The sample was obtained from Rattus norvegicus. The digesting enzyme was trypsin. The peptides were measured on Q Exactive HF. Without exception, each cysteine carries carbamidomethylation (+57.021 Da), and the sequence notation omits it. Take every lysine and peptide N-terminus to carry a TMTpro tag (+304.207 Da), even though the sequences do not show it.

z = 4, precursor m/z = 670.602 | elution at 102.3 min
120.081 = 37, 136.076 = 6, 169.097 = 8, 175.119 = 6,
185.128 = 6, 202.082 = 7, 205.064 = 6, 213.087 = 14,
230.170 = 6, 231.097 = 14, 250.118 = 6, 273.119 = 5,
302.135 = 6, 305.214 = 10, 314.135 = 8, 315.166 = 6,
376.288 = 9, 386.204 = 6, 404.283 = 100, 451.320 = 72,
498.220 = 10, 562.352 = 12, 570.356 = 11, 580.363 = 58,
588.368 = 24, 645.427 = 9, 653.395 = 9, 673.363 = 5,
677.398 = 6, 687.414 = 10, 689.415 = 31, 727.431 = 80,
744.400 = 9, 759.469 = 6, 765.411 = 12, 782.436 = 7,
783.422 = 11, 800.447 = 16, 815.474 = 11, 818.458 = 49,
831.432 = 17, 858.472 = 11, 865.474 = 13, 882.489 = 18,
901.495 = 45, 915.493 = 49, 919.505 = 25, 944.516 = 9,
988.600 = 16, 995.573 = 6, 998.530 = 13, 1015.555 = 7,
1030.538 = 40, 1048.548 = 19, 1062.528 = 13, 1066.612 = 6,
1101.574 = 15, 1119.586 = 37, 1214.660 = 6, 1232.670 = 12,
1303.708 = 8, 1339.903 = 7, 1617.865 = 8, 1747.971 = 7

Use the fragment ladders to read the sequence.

At charge 4+, a precursor m/z of 670.602 gives a neutral mass of 2678.379 Da.

Here is the y series, read from the C-terminus and starting from water plus a proton (19.018):
y1 451.320: +432.302 = K(+304.21)
y2 580.363: +129.043 = E
y3 727.431: +147.068 = F
y4 858.472: +131.041 = M
y5 915.493: +57.021 = G
y6 1062.528: +147.035 = M(+15.99)
Gap between the last y ion and the whole peptide (MH+): 1616.86 = a gap (residues unknown)

b series, N-terminal residue first, counted from a proton (1.007):
b1 404.283: +403.276 = V with the terminal +304.21
b3 588.368: +184.085 = a gap (could be P + S, in either order)
b4 689.415: +101.047 = T
b5 818.458: +129.043 = E
b6 919.505: +101.047 = T
b7 1048.548: +129.043 = E
b8 1119.586: +71.038 = A
b9 1232.670: +113.084 = L/I
b10 1303.708: +71.038 = A
b? 1617.865: +314.157 = a gap (could be Q + W, in either order)

Putting the steps together: V{184.085}TETEALA{314.157}M(+15.99)GMFEK. This is not a full sequence. Each L may be isoleucine.

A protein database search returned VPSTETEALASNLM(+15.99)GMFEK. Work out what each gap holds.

184.085 Da is PS, whose residues add up to 184.085.
314.157 Da is SNL, whose residues add up to 314.159.
Whole peptide: calculated 2678.379 Da, measured 2678.379.

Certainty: 99%
Peak assignments:
imm(F) 120.081
int(AL) 185.128
int(SN) 202.082
int(M(+15.99)G) 205.064
int(TE-18) 213.087
int(TE) 231.097
int(ASN) 273.119
int(TEA) 302.135
whole tag 305.214
int(SNL) 315.166
a1 376.288
int(LASN) 386.204
b1 404.283
y1 451.320
y2-18 562.352
b3-18 570.356
y2 580.363
b3 588.368
b4 689.415
y3 727.431
b5-18 800.447
b5 818.458
y4 858.472
b6-18 901.495
y5 915.493
b6 919.505
y6-64 998.530
b7-18 1030.538
b7 1048.548
y6 1062.528
b8-18 1101.574
b8 1119.586
b9-18 1214.660
b9 1232.670
b10 1303.708
b13 1617.865